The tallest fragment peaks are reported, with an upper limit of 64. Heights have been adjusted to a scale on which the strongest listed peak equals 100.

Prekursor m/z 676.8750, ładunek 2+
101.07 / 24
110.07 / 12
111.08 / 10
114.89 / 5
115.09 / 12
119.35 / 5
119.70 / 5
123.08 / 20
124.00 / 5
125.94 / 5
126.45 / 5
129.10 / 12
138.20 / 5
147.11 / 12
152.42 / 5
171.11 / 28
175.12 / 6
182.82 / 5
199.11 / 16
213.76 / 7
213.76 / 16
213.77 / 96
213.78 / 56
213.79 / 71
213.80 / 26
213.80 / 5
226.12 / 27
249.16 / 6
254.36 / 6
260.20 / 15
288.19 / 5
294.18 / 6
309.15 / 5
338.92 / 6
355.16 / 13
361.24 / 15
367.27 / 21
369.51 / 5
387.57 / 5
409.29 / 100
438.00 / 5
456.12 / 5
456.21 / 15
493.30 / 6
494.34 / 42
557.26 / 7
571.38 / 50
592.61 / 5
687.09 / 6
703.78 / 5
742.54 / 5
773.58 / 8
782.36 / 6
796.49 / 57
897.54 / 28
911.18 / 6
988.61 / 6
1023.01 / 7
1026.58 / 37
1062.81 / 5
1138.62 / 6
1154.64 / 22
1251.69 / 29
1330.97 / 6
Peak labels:
101.07	imm(Q)
129.10	y1-H2O
147.11	y1
171.11	a2
199.11	b2
260.20	y2
309.15	b3-H2O
355.16	internal PQE
361.24	y3
456.21	b4
557.26	b5
571.38	y5
782.36	b7
796.49	y7
897.54	y8
1026.58	y9
1154.64	y10
1251.69	y11
Candidate: TPQETPQPLTLK
Confidence in the match: confident
Modifications: none
Molecular formula: C60H101N15O20
Precursor error: +0.5 ppm
Bond coverage: 9 of 11
Protein match: Ribosome maturation factor RimM (rimM, P74035)
Residues: 53-64
Protein's organism: Synechocystis sp.
Measured neutral mass: 1351.735 Da

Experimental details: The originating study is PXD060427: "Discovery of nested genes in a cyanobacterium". organism=Synechocystis sp. PCC 6803. The study combined ribosome profiling and deep proteomics to identify nested genes in the cyanobacterium Synechocystis sp. PCC 6803. FLAG-tagged proteins, including nested-gene products and their host-gene products, with sfGFP-FLAG as control, were expressed from a rhamnose-inducible plasmid and subjected to anti-FLAG co-immunoprecipitation in triplicate. The sample: strain: PCC 6803 wild type; material: cells; genotype: wild type carrying rhamnose-inducible FLAG-tagged protein plasmid; medium: CD medium, high-density cultivation; time: 24 h after rhamnose induction; extract: anti-FLAG co-immunoprecipitation eluate. Cleavage enzyme: trypsin. Instrument: Q Exactive HF. Note that fragments of known charge are reported as if singly charged.